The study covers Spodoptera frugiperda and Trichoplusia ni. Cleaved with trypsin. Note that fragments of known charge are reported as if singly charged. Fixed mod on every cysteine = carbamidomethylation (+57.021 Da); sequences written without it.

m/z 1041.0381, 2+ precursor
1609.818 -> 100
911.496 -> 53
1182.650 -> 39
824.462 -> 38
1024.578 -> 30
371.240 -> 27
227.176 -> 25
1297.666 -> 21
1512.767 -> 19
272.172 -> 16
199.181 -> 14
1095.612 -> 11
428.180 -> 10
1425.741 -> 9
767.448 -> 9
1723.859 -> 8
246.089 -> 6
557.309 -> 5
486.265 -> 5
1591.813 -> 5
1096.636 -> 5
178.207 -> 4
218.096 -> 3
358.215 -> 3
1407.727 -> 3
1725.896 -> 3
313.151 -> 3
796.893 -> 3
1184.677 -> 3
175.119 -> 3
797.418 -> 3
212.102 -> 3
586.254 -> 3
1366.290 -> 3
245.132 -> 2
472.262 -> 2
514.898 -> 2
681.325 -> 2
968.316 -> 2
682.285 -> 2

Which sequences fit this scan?
ILMNPSQDSALSGPLADVPR (confident)

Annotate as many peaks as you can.
y1 175.119 | a2 199.181 | internal-NP 212.102 | internal-MN-CO 218.096 | b2 227.176 | internal-LM 245.132 | internal-MN 246.089 | y2 272.172 | internal-PSQ 313.151 | b3 358.215 | y3 371.240 | internal-PSQD 428.180 | b4 472.262 | y4 486.265 | y5 557.309 | y7 767.448 | y16-NH3²⁺ 796.893 | y8 824.462 | y9 911.496 | y10 1024.578 | y11 1095.612 | y12 1182.650 | y13 1297.666 | y14-H2O 1407.727 | y14 1425.741 | y15 1512.767 | y16-H2O 1591.813 | y16 1609.818 | y17 1723.859